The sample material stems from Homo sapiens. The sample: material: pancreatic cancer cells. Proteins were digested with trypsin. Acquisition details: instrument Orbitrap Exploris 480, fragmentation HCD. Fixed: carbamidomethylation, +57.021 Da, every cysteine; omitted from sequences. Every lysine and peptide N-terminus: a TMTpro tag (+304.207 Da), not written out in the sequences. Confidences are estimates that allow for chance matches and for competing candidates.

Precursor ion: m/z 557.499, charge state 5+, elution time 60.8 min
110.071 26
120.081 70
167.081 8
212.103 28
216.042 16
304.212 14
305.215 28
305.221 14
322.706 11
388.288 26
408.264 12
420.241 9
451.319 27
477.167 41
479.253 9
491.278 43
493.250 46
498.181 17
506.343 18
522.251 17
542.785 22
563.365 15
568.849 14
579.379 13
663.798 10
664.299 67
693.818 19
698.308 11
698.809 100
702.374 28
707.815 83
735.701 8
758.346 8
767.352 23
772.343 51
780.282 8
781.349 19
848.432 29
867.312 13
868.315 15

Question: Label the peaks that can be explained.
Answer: immonium H 110.07, immonium F 120.08, int. PN 212.10, immonium Y(ph) 216.04, cleaved tag 305.22, y5³⁺ 408.26, y1 451.32, b6²⁺ 493.25, y3²⁺ 506.34, b7²⁺ 542.79, y4²⁺ 563.37, y2 579.38, b8²⁺ 664.30, b9-H2O²⁺ 698.81, b9²⁺ 707.82, b13³⁺ 735.70, b10-H2O²⁺ 772.34, b10²⁺ 781.35, b5 848.43

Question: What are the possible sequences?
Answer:
1) VGEEEHVY[+79.9663]SFPNKQK, probability 0.99